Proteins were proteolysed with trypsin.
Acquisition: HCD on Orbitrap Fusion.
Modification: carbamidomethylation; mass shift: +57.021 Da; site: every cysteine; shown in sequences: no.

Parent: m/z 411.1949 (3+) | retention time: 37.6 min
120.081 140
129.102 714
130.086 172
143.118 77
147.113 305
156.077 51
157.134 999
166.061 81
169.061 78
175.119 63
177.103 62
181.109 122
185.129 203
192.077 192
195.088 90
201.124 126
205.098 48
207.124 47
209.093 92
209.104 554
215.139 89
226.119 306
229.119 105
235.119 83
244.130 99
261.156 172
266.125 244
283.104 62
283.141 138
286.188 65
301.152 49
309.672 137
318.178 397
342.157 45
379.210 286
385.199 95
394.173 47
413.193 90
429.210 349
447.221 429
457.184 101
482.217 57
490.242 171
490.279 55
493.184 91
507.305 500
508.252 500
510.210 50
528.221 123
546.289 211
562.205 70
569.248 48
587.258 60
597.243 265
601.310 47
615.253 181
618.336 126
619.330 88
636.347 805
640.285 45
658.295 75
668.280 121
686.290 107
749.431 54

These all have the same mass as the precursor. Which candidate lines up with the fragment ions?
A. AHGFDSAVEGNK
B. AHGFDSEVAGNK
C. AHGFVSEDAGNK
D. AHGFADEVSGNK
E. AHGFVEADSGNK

AHGFDSAVEGNK, candidate A.

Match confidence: 99%
Fragment matches: y1 (147.113), y2 (261.156), y3 (318.178), y4 (447.221), y5 (546.289), b2 (209.104), b3 (266.125), b4 (413.193), b5 (528.221), b6 (615.253), b7 (686.290), y1-18 (129.102), y1-17 (130.086), y2-17 (244.130), y3-17 (301.152), y4-18 (429.210), b5-18 (510.210), b6-18 (597.243), b7-18 (668.280), a2 (181.109), a4 (385.199), a6 (587.258), a7 (658.295), internal-HGF (342.157), internal-HGFD (457.184), Imm-F (120.081)